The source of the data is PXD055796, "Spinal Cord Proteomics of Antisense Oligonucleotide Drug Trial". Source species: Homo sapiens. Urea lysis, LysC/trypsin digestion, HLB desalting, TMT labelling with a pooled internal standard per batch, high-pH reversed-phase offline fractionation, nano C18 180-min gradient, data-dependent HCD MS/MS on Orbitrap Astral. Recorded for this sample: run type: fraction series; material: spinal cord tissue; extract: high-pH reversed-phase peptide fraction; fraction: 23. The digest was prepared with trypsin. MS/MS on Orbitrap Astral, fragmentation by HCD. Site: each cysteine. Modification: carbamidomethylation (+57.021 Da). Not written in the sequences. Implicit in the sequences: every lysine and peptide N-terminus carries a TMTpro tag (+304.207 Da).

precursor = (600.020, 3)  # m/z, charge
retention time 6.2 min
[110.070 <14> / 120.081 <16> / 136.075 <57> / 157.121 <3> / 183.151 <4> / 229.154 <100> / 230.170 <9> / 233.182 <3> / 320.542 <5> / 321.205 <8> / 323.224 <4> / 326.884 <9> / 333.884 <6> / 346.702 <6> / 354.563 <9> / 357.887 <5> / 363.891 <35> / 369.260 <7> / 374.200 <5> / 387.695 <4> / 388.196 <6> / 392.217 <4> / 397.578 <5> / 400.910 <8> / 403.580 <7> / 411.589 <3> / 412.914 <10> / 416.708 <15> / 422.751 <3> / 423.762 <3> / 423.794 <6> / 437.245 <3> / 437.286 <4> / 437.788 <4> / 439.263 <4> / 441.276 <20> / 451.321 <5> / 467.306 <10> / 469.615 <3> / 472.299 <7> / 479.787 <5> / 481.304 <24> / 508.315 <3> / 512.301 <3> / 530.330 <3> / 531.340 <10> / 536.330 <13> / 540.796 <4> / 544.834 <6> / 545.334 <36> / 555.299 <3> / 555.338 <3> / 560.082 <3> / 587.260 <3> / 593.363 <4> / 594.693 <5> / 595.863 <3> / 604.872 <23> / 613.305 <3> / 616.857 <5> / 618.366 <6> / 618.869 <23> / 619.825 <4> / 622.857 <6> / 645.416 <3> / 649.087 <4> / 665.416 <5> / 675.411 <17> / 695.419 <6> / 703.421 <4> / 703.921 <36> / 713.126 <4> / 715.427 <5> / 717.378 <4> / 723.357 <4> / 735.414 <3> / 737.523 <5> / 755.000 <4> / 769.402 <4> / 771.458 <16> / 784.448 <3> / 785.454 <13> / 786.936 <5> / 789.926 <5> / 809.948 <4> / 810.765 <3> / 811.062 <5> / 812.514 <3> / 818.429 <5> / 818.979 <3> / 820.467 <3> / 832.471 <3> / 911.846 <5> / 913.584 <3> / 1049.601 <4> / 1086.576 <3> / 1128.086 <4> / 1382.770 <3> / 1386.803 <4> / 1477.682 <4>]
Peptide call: KHSQFIGYPI
Reliability: strong
Other contenders: KHSQFLGYPI (very weak)
The sequence fits with Ile and with Leu.
Modified residues: only the fixed ones | Chemical formula: C73[13C]14H134N16[15N]4O20 | Explained intensity: 44% | Precursor neutral mass: 1797.038 Da | Specificity: one end was not made by the enzyme
Annotated peaks (best match): 229.154 (y2) | 392.217 (y3) | 369.260 (b1²⁺) | 437.788 (b2²⁺) | 481.304 (b3²⁺) | 545.334 (b4²⁺) | 618.869 (b5²⁺) | 675.411 (b6²⁺) | 703.921 (b7²⁺) | 785.454 (b8²⁺) | 472.299 (b3-H2O²⁺) | 536.330 (b4-H2O²⁺) | 110.070 (imm. H) | 120.081 (imm. F) | 136.075 (imm. Y)